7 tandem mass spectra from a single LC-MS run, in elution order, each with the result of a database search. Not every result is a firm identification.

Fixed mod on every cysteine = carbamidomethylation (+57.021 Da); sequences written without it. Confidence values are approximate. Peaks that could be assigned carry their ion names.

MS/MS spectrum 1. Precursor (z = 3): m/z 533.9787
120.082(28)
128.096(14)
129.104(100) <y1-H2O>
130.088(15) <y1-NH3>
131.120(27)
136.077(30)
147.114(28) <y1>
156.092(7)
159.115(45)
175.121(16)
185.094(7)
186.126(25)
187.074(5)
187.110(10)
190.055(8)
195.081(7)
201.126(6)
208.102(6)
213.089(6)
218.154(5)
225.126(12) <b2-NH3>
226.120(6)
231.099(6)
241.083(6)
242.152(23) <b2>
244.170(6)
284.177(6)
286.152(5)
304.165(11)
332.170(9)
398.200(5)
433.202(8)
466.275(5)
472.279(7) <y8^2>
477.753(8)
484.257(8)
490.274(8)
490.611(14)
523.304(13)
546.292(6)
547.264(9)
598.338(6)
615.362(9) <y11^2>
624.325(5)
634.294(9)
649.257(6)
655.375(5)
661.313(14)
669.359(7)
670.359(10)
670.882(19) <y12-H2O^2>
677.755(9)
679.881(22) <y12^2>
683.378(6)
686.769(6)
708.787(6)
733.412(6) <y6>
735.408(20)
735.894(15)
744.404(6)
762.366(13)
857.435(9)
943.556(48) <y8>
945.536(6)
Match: LQETGKPLDETLKK, high, 85% or something else, very low, 15%

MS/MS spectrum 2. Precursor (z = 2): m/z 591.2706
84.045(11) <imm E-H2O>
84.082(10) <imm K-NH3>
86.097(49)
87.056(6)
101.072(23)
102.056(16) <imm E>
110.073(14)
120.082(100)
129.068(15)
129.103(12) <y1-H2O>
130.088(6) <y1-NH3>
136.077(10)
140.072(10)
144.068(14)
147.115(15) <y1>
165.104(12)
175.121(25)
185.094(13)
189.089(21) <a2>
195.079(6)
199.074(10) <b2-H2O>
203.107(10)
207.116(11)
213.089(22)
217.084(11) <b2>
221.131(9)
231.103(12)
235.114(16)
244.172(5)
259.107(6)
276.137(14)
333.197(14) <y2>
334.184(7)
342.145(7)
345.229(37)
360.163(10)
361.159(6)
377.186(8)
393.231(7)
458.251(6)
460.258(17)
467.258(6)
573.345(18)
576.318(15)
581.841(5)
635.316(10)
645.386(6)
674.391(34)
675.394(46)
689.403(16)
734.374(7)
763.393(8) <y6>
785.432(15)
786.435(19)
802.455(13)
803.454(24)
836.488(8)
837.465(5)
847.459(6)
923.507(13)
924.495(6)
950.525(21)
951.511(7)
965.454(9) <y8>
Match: DTSDMEAVWK, moderate, 75% or something else, very low, 25%

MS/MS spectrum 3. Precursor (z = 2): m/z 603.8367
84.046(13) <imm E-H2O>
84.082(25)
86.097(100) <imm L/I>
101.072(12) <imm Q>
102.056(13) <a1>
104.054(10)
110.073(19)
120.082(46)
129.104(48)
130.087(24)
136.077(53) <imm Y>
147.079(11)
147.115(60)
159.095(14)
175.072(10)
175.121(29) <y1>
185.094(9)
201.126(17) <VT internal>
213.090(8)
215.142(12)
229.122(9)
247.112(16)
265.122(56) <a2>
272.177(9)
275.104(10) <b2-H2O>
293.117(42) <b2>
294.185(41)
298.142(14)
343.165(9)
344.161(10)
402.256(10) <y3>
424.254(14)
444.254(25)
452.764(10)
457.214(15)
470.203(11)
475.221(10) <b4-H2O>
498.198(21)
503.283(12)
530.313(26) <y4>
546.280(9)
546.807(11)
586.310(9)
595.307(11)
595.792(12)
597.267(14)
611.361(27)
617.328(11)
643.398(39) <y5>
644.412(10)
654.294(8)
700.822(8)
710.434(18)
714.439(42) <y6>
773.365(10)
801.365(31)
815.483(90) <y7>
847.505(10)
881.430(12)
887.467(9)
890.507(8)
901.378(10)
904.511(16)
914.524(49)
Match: EYVTALQNLR, very high, 99%

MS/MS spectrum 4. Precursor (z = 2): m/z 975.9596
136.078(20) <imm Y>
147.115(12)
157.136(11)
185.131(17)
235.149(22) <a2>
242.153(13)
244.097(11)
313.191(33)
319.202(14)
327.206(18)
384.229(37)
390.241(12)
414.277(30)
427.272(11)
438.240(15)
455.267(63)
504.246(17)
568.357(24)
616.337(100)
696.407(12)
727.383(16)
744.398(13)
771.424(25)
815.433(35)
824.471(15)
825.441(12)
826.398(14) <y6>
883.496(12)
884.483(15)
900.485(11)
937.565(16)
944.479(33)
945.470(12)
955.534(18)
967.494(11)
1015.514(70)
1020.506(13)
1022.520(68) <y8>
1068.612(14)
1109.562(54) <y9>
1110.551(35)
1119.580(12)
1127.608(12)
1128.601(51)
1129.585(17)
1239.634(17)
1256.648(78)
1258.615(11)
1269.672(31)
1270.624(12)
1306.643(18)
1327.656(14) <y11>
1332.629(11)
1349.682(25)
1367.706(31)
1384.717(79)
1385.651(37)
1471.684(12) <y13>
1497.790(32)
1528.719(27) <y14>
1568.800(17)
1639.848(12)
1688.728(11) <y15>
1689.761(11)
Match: YVCGSGAFSPVCTYLNR, moderate, 80% or something else, very low, 20%

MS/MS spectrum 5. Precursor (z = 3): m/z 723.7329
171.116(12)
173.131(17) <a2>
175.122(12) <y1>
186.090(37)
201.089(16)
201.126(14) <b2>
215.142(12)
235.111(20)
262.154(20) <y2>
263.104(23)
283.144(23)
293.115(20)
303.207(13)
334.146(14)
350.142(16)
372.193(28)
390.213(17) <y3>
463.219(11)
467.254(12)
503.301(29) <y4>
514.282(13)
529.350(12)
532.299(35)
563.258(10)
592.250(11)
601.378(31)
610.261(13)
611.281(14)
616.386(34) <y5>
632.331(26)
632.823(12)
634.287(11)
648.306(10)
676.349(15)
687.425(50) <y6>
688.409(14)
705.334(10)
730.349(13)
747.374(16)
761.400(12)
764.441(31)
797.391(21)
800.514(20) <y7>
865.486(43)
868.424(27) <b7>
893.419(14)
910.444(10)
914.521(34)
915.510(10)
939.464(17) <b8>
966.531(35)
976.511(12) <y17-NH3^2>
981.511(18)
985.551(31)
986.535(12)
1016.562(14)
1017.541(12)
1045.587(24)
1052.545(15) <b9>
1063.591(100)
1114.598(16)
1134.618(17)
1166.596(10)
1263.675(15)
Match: SLETEHK[Carbamyl]ALTSEIALLQSR, high, 90%

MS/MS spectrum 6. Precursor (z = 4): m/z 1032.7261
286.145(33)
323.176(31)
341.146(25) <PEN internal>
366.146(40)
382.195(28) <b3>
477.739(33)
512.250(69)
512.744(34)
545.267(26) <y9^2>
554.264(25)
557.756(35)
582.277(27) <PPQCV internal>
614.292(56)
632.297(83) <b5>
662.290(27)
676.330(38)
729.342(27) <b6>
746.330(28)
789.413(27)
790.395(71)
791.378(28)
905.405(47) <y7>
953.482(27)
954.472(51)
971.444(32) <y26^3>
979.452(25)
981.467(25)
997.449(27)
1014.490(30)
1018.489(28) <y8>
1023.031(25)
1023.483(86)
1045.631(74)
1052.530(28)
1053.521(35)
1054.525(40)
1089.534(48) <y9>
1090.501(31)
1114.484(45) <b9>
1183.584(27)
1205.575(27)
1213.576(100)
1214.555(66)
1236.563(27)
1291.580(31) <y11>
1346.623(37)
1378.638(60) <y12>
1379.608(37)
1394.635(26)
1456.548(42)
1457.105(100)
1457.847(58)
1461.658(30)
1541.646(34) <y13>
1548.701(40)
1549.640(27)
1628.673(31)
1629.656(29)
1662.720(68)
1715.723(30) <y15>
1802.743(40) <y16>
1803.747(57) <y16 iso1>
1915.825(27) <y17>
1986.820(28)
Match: LHMYSPPQCVPENTGYTYALSSSYSSDALDFETEHK isolated at M+3, moderate, 80% or LHMYSPPQCVPEN[Deamidated]TGYTYALSSSYSSDALDFETEHK isolated at M+2, very low, 5%
Either deamidation, or the instrument picked a heavier isotope.

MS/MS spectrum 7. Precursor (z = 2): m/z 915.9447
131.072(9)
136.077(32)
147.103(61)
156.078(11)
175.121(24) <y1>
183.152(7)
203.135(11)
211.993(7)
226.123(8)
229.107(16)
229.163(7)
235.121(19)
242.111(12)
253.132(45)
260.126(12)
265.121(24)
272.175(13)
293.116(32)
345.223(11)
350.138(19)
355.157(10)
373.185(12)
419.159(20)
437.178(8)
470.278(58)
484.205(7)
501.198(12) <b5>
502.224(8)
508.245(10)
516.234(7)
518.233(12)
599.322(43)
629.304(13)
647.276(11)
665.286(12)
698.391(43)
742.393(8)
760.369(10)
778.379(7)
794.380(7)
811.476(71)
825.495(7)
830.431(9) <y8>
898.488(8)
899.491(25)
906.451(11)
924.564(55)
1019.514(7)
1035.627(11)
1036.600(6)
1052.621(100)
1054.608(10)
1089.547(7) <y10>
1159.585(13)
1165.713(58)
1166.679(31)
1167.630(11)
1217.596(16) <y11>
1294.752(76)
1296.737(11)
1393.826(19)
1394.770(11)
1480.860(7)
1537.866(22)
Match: DAENAIQQMGGQWLGGR, low, 50% or something else, low, 50%

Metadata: The specimen is from Homo sapiens. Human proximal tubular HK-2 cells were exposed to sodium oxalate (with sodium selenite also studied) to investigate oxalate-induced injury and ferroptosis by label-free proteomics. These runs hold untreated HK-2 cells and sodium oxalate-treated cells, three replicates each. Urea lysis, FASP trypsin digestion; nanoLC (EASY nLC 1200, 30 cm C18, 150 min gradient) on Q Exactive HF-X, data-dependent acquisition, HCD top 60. Conditions of this sample: strain: HK-2; material: cells; treatment: sodium oxalate. The proteins had been digested by trypsin. The method of fragmentation was HCD.